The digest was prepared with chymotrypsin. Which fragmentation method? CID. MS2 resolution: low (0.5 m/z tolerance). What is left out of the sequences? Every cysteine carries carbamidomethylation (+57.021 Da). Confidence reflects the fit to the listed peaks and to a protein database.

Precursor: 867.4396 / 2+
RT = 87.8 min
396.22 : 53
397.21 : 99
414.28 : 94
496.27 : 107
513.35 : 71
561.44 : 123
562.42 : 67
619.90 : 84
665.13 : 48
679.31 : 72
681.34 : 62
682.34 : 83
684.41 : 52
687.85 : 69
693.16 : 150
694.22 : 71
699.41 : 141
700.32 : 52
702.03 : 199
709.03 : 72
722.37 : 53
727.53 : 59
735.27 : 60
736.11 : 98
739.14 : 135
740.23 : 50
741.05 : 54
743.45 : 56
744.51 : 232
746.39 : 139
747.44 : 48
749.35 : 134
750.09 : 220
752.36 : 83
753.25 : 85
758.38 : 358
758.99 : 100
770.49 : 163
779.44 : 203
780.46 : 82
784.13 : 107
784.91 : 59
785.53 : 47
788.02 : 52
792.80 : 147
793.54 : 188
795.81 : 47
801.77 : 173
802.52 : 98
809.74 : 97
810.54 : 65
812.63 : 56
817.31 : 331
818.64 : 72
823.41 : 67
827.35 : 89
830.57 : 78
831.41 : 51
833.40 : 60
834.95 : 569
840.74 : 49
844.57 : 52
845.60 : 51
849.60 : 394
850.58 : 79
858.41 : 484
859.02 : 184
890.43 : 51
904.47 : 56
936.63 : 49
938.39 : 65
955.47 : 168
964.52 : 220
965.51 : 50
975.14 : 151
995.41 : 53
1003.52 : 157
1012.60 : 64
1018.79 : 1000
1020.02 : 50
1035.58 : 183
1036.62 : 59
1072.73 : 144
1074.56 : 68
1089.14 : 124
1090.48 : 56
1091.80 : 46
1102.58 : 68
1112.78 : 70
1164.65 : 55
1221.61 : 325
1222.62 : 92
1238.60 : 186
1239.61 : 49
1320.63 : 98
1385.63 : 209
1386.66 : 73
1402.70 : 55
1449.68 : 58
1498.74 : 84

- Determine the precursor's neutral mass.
  1732.865 Da, where the mass equals 2 times (m/z − 1.00728).

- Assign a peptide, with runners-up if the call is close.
  QGVEVGEAGQGKDFISL
P(correct): 99%

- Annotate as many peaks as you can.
  y6 722.37, y7 779.44, y9 964.52, y10 1035.58, y11 1164.65, y12 1221.61, y13 1320.63, y14 1449.68, b4 414.28, b5 513.35, b7 699.41, b8 770.49, b9 827.35, b10 955.47, b11 1012.60, b14 1402.70, b14++ 702.03, b15++ 758.38, y8-NH3 890.43, b4-H2O 396.22, b4-NH3 397.21, b5-NH3 496.27, b7-H2O 681.34, b7-NH3 682.34, b8-H2O 752.36, b10-NH3 938.39, b11-NH3 995.41, b13-NH3 1238.60, b14-NH3 1385.63, b15-NH3 1498.74, precursor-H2O++ 858.41, b7 iso1 700.32, y7 iso1 780.46, y9 iso1 965.51, y10 iso1 1036.62, y12 iso1 1222.62, b13-NH3 iso1 1239.61, b14-NH3 iso1 1386.66

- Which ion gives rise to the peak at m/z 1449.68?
  m/z: 1449.68 | Ion: y14 | Description: the last 14 residues (EVGEAGQGKDFISL), charge 1+

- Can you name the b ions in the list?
  b4, b5, b7, b8, b9, b10, b11, b14 and b15.

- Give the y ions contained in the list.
  y6, y7, y9, y10, y11, y12, y13 and y14.

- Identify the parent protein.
  Basement membrane-specific heparan sulfate proteoglycan core protein (HSPG2, P98160), residues 4246 to 4262.